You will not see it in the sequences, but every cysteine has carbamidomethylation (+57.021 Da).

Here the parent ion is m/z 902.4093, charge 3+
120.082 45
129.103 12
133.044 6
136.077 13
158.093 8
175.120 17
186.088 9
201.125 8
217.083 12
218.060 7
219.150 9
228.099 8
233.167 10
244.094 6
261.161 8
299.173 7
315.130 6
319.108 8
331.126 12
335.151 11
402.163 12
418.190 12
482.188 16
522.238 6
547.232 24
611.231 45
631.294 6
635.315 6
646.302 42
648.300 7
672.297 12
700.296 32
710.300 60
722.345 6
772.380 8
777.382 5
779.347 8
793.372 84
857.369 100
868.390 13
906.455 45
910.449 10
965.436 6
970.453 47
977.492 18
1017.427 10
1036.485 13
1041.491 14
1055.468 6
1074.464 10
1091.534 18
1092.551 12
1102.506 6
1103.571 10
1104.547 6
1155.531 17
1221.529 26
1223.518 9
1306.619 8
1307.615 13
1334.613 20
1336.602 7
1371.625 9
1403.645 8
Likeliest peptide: GCTMLHPGYGFLSENALFVEM[+15.9949]CR
ID confidence: 99%
Modifications: oxidation on M21 | Chemical formula: C117H177N31O35S4 | Calculated monoisotopic mass: 2704.1906 Da | Cleavages seen: 16 of 22 | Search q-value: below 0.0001 | Residues whose order the peaks leave open: G1-C2, M4-H6, P7-Y9, S13-E14
Assigned peaks:
120.082,imm(F)
133.044,imm(C(cam))
136.077,imm(Y)
158.093,y1-NH3
175.120,y1
186.088,int NA
201.125,int LS
217.083,int SE
218.060,b2
233.167,int FL-CO
244.094,int EN
261.161,int FL
299.173,int NAL
315.130,int ENA
319.108,b3
331.126,int SEN
335.151,y2
402.163,int SENA
418.190,y3-CH4SO
482.188,y3
522.238,int PGYGF
547.232,y4-CH4SO
611.231,y4
646.302,y5-CH4SO
672.297,a6
700.296,b6
710.300,y5
779.347,b7-H2O
793.372,y6-CH4SO
857.369,y6
868.390,b16++
906.455,y7-CH4SO
970.453,y7
977.492,y8-CH4SO
1017.427,b9
1041.491,y8
1074.464,b10
1091.534,y9-CH4SO
1155.531,y9
1221.529,b11
1306.619,a12
1307.615,y11-CH4SO
1334.613,b12
1371.625,y11
1403.645,b13-H2O

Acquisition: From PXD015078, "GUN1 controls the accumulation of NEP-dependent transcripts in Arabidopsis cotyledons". Origin (species): Arabidopsis thaliana. Experimental condition: strain: Col-0; genotype: wild type; material: seedlings (cotyledons); treatment: lincomycin; time: 6 days after sowing; extract: soluble protein fraction. Proteins were cut into peptides with trypsin. Data were collected on Q Exactive.